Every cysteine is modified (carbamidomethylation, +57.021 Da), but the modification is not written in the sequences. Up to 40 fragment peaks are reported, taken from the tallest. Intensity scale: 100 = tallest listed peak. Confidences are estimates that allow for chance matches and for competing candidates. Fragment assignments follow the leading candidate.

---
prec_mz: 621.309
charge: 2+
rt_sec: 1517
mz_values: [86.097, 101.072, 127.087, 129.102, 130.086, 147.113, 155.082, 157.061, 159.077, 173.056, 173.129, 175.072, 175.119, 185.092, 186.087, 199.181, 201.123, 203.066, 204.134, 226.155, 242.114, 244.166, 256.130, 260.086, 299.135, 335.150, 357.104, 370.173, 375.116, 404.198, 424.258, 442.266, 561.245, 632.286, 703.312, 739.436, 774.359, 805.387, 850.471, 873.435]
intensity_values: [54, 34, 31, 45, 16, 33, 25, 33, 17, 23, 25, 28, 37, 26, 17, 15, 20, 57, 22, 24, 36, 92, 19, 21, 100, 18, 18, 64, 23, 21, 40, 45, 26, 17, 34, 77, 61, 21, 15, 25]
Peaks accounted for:
* 147.113 = y(1)
* 244.166 = y(2)
* 442.266 = y(4)
* 739.436 = y(7)
* 203.066 = b(2)
* 260.086 = b(3)
* 375.116 = b(4)
* 129.102 = y(1)-H2O
* 130.086 = y(1)-NH3
* 226.155 = y(2)-H2O
* 424.258 = y(4)-H2O
* 850.471 = y(8)-NH3
* 357.104 = b(4)-H2O
* 175.072 = a(2)
* 86.097 = imm. L/I
* 101.072 = imm. Q
Possible peptides:
- SDGDQPSLPTPK - 99%
Modified residues: none; Formula: C52H84N14O21; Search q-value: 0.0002; From protein: F-actin monooxygenase (MICAL3, A0ABI7YSB1); Position in protein: 1598-1609; Protein's organism: Felis catus; Order not shown by the fragments: S1-D2, P6-L8, P9-T10

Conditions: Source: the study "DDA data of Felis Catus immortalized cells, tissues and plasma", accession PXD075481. Taxonomy: Felis catus. Resource study building a PeptideAtlas of the domestic cat proteome from immortalized feline cell lines, several tissues and serum using DDA proteomics. Tissues come from a single healthy cat, acquired as technical replicate runs; the aim is identification coverage, not comparison between groups. Conditions of this sample: material: brain tissue; health: healthy. Protease: trypsin. How were the spectra acquired? On Q Exactive HF, using HCD.